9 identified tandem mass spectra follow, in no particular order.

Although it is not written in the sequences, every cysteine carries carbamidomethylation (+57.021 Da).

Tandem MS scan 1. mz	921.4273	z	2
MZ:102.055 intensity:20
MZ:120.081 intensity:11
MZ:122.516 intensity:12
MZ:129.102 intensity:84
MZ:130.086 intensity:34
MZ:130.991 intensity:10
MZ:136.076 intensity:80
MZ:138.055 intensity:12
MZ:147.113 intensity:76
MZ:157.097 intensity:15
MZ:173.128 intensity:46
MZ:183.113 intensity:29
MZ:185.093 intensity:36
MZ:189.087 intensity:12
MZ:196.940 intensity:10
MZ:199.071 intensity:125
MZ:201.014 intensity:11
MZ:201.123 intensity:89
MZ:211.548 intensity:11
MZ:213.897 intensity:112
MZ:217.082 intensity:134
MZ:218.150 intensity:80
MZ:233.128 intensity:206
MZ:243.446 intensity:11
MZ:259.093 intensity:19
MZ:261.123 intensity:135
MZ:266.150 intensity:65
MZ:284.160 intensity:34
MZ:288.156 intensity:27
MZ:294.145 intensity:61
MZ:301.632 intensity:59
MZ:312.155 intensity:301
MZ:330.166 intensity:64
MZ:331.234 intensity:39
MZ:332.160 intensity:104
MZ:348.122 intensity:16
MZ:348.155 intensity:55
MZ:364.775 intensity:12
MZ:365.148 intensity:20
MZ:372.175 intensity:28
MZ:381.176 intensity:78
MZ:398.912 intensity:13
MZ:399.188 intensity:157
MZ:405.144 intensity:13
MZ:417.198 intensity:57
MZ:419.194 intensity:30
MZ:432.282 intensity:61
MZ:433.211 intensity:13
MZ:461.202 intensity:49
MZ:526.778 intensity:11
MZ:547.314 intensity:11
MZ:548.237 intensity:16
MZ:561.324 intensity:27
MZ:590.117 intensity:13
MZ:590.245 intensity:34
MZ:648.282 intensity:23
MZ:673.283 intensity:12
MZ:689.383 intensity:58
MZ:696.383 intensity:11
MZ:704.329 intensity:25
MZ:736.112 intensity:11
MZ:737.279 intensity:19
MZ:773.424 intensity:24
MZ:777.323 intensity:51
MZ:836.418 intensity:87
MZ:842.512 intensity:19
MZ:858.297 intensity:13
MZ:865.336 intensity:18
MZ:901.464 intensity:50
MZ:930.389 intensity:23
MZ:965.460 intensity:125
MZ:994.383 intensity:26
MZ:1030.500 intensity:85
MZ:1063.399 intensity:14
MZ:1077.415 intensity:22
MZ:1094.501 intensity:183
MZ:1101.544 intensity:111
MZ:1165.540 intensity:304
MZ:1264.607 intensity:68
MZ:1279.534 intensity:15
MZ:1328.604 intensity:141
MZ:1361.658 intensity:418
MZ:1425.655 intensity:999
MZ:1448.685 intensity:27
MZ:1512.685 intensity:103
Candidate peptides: {"ESLSPYAEEM(ox)QETLAK": "99%"}
Modifications: oxidation on M10
Molecular formula: C78H124N18O31S
Ion assignments:
147.113	y1
218.150	y2
331.234	y3
432.282	y4
561.324	y5
689.383	y6
836.418	y7
965.460	y8
1094.501	y9
1165.540	y10
1328.604	y11
1425.655	y12
1512.685	y13
217.082	b2
330.166	b3
417.198	b4
129.102	y1-18
130.086	y1-17
201.123	y2-17
901.464	y8-64
1030.500	y9-64
1101.544	y10-64
1264.607	y11-64
1361.658	y12-64
704.329	y12-18^2+
1448.685	y13-64
199.071	b2-18
312.155	b3-18
399.188	b4-18
102.055	a1
189.087	a2
157.097	internal SP-28
185.093	internal SP
233.128	internal PY-28
259.093	internal EE
261.123	internal PY
288.156	internal SLS
332.160	internal PYA
348.155	internal SPY
405.144	internal EM(ox)Q
419.194	internal SPYA
461.202	internal PYAE
590.245	internal PYAEE
737.279	internal PYAEEM(ox)
136.076	Imm-Y

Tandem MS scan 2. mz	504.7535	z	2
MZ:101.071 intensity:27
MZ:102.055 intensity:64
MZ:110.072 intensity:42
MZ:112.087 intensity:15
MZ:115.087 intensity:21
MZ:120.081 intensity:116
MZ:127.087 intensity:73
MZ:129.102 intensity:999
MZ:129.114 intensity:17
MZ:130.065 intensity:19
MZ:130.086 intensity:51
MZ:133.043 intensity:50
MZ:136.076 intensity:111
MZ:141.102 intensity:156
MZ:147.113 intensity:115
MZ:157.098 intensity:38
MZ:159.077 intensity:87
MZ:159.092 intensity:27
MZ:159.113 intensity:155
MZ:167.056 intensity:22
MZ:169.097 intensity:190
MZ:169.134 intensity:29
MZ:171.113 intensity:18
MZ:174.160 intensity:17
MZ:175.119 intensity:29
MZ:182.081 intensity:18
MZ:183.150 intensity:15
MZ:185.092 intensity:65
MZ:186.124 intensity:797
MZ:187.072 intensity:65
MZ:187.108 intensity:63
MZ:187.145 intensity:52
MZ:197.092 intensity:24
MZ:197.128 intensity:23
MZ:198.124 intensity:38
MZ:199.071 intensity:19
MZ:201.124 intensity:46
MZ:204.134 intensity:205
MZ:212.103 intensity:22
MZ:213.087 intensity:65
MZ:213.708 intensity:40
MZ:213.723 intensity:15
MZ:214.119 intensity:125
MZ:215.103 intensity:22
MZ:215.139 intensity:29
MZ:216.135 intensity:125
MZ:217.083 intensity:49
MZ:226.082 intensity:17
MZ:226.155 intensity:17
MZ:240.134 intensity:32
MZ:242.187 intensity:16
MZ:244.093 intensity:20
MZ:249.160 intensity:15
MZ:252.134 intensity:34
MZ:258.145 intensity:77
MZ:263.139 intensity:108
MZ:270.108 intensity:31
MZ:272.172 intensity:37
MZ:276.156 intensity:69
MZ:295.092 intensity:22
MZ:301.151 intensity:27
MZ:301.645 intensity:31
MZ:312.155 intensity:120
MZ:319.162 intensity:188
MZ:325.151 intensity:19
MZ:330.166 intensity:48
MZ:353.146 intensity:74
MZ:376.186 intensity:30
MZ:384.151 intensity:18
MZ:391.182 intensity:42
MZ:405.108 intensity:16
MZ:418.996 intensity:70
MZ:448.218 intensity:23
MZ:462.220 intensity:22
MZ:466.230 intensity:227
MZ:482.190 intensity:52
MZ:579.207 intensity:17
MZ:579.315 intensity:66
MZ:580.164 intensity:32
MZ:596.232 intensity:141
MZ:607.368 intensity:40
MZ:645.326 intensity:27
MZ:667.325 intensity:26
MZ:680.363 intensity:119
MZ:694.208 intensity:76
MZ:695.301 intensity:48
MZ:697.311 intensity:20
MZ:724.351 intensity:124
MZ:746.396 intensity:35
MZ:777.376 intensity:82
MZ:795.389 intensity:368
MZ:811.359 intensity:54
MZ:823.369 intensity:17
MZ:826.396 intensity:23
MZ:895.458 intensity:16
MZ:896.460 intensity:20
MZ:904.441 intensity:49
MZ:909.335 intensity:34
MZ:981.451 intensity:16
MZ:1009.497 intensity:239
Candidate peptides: {"NVDTLFDGK": "99%"}
Modifications: none
Molecular formula: C44H69N11O16
Ion assignments:
147.113	y1
204.134	y2
319.162	y3
466.230	y4
579.315	y5
680.363	y6
795.389	y7
214.119	b2
129.102	y1-18
130.086	y1-17
187.108	y2-17
448.218	y4-18
777.376	y7-18
197.092	b2-17
186.124	a2
301.151	a3
312.155	internal DTL-18
330.166	internal DTL
376.186	internal LFD
120.081	Imm-F

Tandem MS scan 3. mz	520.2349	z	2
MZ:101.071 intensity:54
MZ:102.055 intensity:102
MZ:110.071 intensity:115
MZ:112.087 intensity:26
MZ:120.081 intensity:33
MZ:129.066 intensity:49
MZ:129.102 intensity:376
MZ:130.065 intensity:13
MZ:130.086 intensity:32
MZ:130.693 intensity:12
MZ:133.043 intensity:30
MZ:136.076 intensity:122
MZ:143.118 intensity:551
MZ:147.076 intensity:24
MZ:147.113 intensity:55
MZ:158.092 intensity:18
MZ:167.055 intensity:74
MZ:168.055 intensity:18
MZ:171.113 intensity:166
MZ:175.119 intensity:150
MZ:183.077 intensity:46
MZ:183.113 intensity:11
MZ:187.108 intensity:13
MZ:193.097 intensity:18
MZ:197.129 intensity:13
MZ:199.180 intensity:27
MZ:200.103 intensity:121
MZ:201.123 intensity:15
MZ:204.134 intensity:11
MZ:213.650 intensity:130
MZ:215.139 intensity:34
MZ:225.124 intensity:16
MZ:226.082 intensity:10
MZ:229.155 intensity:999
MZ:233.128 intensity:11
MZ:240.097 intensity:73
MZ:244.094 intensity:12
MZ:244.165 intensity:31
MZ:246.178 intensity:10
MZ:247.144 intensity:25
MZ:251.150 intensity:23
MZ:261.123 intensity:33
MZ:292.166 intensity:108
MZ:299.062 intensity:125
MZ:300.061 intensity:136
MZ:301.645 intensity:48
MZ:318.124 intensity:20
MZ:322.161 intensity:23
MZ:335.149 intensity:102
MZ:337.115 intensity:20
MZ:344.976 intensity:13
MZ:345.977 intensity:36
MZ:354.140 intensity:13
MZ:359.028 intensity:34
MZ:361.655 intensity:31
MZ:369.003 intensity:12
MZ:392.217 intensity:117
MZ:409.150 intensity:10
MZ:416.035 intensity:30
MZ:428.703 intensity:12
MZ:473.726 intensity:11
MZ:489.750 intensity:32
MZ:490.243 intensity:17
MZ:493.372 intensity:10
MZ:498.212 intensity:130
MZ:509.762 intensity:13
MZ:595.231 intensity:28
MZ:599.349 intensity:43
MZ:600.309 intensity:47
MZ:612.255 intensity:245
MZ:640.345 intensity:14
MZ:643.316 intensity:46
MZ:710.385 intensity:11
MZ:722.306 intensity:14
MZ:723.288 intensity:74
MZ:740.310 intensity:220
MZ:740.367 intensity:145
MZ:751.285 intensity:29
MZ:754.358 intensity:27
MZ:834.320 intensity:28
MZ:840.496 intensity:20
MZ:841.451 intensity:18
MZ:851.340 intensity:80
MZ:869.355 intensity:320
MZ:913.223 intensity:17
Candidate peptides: {"GLEQNYCR": "99%"}
Modifications: only the fixed ones
Molecular formula: C42H66N14O15S
Ion assignments:
175.119	y1
335.149	y2
498.212	y3
612.255	y4
740.310	y5
869.355	y6
171.113	b2
158.092	y1-17
318.124	y2-17
595.231	y4-17
723.288	y5-17
851.340	y6-18
143.118	a2
101.071	Imm-Q
102.055	Imm-E
112.087	Imm-R-17
133.043	Imm-C(cam)
136.076	Imm-Y

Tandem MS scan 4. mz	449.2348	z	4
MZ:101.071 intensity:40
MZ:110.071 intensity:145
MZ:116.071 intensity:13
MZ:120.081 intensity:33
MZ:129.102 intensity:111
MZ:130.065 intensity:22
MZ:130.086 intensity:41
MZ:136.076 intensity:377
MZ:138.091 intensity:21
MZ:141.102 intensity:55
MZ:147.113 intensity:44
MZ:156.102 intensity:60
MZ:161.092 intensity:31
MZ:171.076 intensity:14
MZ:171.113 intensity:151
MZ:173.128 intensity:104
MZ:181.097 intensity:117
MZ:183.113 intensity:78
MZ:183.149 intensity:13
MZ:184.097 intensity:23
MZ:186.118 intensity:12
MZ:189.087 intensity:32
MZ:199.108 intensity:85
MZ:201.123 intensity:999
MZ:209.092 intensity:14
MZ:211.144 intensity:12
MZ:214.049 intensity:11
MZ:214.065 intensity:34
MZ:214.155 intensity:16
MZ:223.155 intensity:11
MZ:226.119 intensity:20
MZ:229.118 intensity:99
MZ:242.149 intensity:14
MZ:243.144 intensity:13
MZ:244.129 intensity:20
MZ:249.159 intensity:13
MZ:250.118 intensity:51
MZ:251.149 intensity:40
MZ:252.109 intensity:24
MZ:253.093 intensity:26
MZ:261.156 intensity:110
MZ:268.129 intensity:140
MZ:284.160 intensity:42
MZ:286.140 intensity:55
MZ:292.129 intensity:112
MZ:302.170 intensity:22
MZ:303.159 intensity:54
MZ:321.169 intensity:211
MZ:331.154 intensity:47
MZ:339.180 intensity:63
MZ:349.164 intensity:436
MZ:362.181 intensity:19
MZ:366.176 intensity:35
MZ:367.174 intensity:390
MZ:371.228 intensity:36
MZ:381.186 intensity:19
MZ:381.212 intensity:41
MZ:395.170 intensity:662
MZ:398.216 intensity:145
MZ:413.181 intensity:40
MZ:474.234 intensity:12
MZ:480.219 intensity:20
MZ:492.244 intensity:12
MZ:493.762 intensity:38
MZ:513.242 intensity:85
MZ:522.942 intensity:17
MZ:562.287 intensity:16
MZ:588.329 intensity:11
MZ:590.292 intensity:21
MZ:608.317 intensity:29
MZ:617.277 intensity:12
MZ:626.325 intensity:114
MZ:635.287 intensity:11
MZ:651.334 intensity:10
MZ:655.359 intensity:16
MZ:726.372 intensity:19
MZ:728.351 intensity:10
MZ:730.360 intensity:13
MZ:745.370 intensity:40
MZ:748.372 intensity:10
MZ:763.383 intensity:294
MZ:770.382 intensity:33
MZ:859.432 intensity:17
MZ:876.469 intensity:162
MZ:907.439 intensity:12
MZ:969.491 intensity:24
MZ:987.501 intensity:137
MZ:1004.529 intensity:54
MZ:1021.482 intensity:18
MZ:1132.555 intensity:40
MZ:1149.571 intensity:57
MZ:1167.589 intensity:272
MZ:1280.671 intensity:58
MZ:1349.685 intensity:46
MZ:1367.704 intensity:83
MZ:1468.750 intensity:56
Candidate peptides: {"DLPTSIYQLHLDHNK": "99%"}
Modifications: none
Molecular formula: C80H124N22O25
Ion assignments:
147.113	y1
261.156	y2
398.216	y3
513.242	y4
626.325	y5
763.383	y6
876.469	y7
1004.529	y8
1167.589	y9
1280.671	y10
1367.704	y11
1468.750	y12
229.118	b2
129.102	y1-18
130.086	y1-17
243.144	y2-18
244.129	y2-17
381.186	y3-17
608.317	y5-18
745.370	y6-18
987.501	y8-17
493.762	y8-18^2+
1149.571	y9-18
1349.685	y11-18
726.372	y12-17^2+
201.123	a2
161.092	internal TS-28
171.076	internal TS-18
171.113	internal PT-28
181.097	internal PT-18
183.149	internal LP-28
189.087	internal TS
199.108	internal PT
211.144	internal LP
214.155	internal QL-28
223.155	internal LH-28
242.149	internal QL
251.149	internal LH
252.109	internal HN
253.093	internal DH
268.129	internal PTS-18
284.160	internal TSI-18
286.140	internal PTS
292.129	internal YQ
302.170	internal TSI
366.176	internal HLD
480.219	internal LDHN
492.244	internal SIYQ
562.287	internal PTSIY
101.071	Imm-Q
110.071	Imm-H
136.076	Imm-Y

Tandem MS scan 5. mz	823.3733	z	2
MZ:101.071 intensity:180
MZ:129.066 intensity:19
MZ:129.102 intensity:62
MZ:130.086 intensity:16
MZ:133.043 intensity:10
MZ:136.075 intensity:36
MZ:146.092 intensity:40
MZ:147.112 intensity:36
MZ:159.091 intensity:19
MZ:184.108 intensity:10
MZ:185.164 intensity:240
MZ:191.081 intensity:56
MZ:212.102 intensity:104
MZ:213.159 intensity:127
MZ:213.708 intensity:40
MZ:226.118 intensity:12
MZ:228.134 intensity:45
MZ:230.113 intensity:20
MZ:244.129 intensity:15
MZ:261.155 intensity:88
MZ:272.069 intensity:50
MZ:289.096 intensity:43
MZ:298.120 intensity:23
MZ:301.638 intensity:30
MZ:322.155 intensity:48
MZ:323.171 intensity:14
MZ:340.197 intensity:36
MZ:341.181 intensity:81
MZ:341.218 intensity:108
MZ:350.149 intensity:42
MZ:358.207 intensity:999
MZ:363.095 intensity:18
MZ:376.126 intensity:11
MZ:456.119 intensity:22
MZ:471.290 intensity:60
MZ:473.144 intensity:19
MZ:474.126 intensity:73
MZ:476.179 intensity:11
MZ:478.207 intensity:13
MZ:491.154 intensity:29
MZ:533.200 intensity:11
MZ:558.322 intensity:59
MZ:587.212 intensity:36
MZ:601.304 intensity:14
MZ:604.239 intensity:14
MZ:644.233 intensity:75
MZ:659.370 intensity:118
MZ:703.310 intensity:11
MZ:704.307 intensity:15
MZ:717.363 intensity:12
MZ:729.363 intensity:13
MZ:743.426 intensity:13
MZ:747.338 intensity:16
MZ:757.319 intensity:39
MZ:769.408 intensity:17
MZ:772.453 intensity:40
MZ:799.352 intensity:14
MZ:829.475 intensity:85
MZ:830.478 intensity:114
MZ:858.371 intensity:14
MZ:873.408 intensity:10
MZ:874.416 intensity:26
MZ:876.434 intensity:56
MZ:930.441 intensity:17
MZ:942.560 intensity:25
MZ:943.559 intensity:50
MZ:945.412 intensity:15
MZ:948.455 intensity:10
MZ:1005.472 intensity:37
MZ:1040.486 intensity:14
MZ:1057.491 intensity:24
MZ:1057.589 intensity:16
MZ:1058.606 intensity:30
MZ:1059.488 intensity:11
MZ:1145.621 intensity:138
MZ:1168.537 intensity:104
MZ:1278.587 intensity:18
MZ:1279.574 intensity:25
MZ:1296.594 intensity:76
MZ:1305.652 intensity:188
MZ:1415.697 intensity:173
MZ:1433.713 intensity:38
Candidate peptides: {"YWQYEFQNQPSR": "90%"}
Modifications: none
Molecular formula: C76H100N20O22
Ion assignments:
601.304	y5
729.363	y6
876.434	y7
1005.472	y8
1168.537	y9
1296.594	y10
350.149	b2
478.207	b3
1278.587	y10-18
1279.574	y10-17
322.155	a2
101.071	Imm-Q
136.075	Imm-Y
159.091	Imm-W

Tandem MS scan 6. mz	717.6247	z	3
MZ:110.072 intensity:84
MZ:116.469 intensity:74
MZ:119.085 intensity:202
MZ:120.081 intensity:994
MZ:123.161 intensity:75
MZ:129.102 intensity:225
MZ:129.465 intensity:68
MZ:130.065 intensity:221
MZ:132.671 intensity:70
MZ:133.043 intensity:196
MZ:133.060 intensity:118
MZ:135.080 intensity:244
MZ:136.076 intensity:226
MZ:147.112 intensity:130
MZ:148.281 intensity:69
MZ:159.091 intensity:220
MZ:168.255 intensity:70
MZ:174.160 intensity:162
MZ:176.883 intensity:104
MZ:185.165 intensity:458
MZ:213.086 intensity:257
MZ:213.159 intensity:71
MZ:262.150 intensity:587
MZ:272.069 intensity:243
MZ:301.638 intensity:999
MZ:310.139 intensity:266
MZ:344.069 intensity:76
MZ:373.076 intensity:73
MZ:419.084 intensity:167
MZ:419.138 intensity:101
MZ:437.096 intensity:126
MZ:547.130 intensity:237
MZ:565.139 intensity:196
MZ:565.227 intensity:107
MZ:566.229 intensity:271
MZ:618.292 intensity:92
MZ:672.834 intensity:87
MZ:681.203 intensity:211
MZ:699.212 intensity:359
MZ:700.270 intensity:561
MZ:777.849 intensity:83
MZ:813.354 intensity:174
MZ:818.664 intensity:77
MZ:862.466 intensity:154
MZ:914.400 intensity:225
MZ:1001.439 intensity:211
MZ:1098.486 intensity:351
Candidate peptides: {"ECFCPPDFPSTIYCDSR": "90%"}
Modifications: only the fixed ones
Molecular formula: C92H131N23O31S3
Ion assignments:
262.150	y2
700.270	y5
813.354	y6
914.400	y7
1001.439	y8
1098.486	y9
777.849	y13^2+
272.069	b2-18
419.138	b3-18
310.139	internal PPD
120.081	Imm-F
133.043	Imm-C(cam)
136.076	Imm-Y

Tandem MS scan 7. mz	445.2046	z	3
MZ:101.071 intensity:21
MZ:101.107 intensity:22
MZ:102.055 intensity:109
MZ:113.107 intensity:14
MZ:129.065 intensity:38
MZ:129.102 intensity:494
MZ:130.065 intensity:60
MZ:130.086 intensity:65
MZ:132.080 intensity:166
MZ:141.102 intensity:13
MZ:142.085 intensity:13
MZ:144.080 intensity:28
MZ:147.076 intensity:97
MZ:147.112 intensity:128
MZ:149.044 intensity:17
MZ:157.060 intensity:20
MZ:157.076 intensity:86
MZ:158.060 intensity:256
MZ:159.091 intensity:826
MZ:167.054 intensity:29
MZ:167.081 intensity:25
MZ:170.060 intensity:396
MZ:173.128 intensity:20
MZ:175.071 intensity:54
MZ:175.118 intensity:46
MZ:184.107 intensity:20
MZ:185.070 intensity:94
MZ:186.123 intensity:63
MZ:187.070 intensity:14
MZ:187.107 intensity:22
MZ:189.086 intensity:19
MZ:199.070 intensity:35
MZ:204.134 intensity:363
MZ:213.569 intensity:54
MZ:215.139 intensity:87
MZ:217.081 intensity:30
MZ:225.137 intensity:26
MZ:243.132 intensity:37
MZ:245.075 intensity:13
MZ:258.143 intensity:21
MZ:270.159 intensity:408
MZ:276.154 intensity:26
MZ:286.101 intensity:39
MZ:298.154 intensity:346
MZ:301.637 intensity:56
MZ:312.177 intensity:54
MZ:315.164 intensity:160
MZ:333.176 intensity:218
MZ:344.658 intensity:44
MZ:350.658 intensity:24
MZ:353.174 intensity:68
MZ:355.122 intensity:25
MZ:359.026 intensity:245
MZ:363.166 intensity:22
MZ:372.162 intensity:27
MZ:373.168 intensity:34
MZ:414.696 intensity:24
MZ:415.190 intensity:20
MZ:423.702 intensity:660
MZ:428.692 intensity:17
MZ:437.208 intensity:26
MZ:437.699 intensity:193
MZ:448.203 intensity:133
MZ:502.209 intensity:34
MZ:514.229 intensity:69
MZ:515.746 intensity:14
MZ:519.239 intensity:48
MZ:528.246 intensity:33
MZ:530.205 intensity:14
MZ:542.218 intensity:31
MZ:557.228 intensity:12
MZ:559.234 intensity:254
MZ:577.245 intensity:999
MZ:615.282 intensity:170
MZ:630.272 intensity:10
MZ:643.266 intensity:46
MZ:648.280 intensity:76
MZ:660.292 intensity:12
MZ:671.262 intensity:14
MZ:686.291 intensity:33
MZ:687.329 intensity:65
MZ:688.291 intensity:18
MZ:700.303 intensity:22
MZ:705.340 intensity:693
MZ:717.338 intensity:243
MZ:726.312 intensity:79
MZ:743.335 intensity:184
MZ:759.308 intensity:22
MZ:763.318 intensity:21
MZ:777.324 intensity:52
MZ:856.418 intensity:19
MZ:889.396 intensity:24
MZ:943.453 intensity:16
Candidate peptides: {"SSESSIQSSEHR": "90%"}
Modifications: none
Molecular formula: C51H84N18O24
Ion assignments:
175.118	y1
312.177	y2
528.246	y4
615.282	y5
743.335	y6
856.418	y7
943.453	y8
515.746	y9^2+
175.071	b2
726.312	y6-17
363.166	y6-18^2+
157.060	b2-18
286.101	b3-18
147.076	a2
101.071	Imm-Q
102.055	Imm-E

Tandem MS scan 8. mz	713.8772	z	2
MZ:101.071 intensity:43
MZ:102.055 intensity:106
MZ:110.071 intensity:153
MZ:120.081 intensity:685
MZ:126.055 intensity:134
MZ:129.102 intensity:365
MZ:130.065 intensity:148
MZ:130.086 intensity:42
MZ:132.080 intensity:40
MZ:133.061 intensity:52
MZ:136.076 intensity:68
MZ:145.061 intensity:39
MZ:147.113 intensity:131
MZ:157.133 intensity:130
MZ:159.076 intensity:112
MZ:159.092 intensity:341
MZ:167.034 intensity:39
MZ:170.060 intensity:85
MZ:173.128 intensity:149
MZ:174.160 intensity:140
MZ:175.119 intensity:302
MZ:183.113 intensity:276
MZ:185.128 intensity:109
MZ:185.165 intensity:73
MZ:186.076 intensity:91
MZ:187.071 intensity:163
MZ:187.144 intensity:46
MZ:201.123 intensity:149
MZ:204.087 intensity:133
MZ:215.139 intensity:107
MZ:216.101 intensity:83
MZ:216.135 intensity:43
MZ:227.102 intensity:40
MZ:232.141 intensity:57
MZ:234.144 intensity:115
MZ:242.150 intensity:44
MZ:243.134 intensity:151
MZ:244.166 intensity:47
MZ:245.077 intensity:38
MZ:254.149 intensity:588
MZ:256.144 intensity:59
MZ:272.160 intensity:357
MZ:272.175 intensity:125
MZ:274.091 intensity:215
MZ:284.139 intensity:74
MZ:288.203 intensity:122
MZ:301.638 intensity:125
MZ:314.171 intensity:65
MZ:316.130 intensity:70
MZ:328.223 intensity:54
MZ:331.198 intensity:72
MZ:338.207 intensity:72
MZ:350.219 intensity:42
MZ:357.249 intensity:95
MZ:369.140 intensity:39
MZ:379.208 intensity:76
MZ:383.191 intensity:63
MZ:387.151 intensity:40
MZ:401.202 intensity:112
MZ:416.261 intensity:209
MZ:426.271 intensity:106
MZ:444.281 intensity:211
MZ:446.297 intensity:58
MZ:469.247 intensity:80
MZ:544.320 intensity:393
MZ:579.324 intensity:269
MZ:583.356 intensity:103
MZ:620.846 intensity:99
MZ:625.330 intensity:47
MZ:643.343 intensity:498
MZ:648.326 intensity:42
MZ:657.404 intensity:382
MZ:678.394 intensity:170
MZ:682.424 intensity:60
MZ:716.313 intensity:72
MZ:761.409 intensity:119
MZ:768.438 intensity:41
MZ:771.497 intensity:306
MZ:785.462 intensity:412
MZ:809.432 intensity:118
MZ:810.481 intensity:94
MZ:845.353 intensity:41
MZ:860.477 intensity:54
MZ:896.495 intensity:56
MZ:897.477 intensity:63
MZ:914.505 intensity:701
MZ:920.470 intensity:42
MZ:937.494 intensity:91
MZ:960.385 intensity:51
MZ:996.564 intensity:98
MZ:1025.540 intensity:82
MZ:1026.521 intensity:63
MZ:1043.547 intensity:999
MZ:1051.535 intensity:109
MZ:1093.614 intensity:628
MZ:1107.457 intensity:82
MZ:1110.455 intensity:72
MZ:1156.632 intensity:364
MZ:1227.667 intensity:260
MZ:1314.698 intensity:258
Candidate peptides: {"GEFPWQVHLVSK": "99%"}
Modifications: none
Molecular formula: C68H99N17O17
Ion assignments:
147.113	y1
234.144	y2
446.297	y4
583.356	y5
682.424	y6
810.481	y7
996.564	y8
1093.614	y9
620.846	y10^2+
187.071	b2
129.102	y1-18
130.086	y1-17
216.135	y2-18
316.130	b3-18
159.076	a2
101.071	Imm-Q
102.055	Imm-E
110.071	Imm-H
120.081	Imm-F
159.092	Imm-W

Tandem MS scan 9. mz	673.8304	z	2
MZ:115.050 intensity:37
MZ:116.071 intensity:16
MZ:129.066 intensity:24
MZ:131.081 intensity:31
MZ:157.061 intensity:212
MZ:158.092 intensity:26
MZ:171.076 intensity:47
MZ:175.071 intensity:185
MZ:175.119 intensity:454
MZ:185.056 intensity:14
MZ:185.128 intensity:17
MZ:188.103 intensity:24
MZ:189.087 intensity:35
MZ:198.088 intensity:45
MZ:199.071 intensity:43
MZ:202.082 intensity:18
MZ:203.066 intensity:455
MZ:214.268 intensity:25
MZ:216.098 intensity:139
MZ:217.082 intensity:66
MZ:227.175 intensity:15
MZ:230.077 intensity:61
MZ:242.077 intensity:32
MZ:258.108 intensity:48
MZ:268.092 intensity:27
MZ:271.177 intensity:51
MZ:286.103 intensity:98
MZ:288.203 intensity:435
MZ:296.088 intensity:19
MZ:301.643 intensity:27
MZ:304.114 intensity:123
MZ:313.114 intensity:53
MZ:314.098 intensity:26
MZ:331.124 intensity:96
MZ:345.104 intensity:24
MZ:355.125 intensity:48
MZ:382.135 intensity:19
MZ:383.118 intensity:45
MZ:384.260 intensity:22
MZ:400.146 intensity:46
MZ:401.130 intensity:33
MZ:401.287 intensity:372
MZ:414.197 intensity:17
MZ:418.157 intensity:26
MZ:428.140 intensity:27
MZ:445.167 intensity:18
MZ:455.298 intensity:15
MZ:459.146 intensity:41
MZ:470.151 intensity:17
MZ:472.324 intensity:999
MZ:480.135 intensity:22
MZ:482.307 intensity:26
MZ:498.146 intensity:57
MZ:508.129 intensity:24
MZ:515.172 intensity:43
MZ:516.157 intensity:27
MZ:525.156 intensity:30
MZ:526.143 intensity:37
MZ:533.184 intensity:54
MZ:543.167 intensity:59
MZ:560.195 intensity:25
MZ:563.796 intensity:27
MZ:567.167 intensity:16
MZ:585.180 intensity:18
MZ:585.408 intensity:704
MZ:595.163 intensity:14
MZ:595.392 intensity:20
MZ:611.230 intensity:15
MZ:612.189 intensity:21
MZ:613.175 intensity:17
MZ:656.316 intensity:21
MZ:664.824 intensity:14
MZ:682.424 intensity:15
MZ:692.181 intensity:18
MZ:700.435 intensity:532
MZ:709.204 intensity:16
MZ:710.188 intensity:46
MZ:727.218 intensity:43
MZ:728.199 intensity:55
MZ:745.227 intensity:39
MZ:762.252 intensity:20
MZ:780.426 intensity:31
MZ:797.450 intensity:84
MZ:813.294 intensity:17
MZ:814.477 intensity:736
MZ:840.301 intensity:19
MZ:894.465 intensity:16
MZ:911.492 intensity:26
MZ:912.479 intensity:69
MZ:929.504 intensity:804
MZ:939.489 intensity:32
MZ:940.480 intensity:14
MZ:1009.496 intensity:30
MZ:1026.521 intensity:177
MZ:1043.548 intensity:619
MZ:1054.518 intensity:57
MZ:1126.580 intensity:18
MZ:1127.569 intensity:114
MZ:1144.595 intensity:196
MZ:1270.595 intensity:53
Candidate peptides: {"SDTNDNDIALLR": "99%"}
Modifications: none
Molecular formula: C54H91N17O23
Ion assignments:
175.119	y1
288.203	y2
401.287	y3
472.324	y4
585.408	y5
700.435	y6
814.477	y7
929.504	y8
1043.548	y9
1144.595	y10
203.066	b2
304.114	b3
418.157	b4
533.184	b5
762.252	b7
158.092	y1-17
271.177	y2-17
384.260	y3-17
455.298	y4-17
682.424	y6-18
797.450	y7-17
911.492	y8-18
912.479	y8-17
1026.521	y9-17
1126.580	y10-18
1127.569	y10-17
563.796	y10-18^2+
185.056	b2-18
286.103	b3-18
400.146	b4-18
401.130	b4-17
515.172	b5-18
516.157	b5-17
745.227	b7-17
175.071	a2
664.824	prec-18^2+
185.128	internal IA
188.103	internal TN-28
189.087	internal DT-28
198.088	internal TN-18
199.071	internal DT-18
202.082	internal ND-28
216.098	internal TN
217.082	internal DT
227.175	internal LL
230.077	internal ND
313.114	internal DTN-18
331.124	internal DTN
345.104	internal DND
414.197	internal NDIA
445.167	internal TNDN
459.146	internal NDND

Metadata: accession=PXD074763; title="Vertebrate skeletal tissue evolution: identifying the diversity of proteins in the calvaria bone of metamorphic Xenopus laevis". The sample was taken from Xenopus laevis. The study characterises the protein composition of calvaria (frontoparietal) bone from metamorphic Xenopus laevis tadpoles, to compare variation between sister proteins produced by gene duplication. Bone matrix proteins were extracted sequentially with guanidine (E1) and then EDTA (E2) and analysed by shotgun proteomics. The protease used was trypsin. The instrument used was Q Exactive HF-X. Fragment peaks have been charge-reduced to 1+ wherever their charge could be determined.